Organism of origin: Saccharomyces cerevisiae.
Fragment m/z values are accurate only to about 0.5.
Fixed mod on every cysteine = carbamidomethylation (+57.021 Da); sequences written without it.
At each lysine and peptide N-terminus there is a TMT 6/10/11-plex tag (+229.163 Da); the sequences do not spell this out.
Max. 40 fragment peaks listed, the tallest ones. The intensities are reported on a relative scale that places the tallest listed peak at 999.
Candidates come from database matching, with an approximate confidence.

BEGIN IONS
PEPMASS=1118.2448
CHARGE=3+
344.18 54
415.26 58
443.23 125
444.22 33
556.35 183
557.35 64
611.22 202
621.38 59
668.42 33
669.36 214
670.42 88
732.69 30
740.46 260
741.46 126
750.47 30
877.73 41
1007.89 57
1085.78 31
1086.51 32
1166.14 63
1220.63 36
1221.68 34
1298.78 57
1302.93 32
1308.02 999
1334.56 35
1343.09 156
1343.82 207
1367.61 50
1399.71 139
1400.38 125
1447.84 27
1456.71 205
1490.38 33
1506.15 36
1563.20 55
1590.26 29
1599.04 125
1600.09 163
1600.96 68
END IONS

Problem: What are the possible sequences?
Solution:
1. NVILAPWCGVMECEEDIKESSAK - 0.99

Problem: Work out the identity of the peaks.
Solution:
740.46,b5
669.36,b4
611.22,y7²⁺
556.35,b3
1343.09,y19²⁺
741.46,b5 iso1
443.23,b2
670.42,b4 iso1
557.35,b3 iso1
621.38,y4
415.26,a2
344.18,b1
877.73,y11²⁺
1220.63,y7
1221.68,y7 iso1
444.22,b2 iso1
668.42,y8²⁺
1085.78,y15²⁺
750.47,y5
1447.84,y9-NH3

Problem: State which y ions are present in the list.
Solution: y4, y5, y7, y8, y11, y15 and y19.